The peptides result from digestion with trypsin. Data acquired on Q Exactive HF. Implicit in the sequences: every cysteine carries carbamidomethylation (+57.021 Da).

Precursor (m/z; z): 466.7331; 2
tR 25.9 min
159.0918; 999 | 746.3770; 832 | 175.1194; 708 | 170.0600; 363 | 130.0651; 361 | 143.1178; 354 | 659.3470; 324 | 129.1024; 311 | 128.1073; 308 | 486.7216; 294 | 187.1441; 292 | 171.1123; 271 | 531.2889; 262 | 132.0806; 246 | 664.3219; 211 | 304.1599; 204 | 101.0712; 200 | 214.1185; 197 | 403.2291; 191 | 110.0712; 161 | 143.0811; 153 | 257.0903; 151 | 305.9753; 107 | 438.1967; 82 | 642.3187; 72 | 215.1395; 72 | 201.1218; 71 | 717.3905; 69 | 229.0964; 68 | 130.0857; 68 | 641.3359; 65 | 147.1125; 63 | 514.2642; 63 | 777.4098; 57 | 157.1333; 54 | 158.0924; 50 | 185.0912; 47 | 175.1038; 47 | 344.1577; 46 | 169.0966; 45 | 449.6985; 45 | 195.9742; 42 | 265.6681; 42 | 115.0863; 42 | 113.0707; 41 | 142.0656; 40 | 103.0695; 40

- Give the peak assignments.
  175.1194 y1, 304.1599 y2, 403.2291 y3, 531.2889 y4, 659.3470 y5, 746.3770 y6, 158.0924 y1-NH3, 514.2642 y4-NH3, 641.3359 y5-H2O, 642.3187 y5-NH3, 344.1577 int SQQ, 101.0712 immonium Q, 159.0918 immonium W

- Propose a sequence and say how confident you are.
  * WSQQVER - 99%

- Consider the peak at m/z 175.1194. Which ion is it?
  Identity of m/z 175.1194: y1 - the last residue (R), charge 1+.

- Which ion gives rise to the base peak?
  m/z 159.0918 is assigned as immonium W, that is, the immonium ion of tryptophan.

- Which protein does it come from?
  Transmembrane protein 41B (TMEM41B, Q5BJD5), residues 186 to 192.